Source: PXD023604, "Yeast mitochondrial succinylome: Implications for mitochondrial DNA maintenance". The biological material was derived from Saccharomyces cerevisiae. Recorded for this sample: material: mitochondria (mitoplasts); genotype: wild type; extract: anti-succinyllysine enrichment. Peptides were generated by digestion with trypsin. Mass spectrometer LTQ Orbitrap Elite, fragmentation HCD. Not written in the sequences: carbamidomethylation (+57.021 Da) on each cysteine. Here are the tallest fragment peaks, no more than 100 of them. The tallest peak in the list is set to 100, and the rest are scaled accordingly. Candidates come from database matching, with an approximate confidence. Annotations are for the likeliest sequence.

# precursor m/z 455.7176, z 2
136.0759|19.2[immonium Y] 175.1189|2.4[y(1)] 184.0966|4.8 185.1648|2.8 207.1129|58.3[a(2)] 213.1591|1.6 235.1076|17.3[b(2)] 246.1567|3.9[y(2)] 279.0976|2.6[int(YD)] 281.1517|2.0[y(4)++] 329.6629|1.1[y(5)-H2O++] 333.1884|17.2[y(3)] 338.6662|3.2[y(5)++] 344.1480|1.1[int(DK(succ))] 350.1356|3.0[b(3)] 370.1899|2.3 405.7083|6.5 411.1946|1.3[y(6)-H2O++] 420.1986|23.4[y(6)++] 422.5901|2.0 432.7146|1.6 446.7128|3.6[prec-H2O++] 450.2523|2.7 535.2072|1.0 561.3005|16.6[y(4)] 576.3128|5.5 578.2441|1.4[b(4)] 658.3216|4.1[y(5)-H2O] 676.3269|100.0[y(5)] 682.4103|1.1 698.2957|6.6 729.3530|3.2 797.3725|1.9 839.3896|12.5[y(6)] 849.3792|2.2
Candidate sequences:
1. AYDK(succ)SAR 0.99
PTMs: succinylation on K4
Intensity explained: 87%
Backbone bonds with an ion: 6 of 6
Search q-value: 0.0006
Source protein: Pyruvate dehydrogenase E1 component subunit alpha, mitochondrial (PDA1, P16387)
Location: 357-363
Residues whose order the peaks leave open: none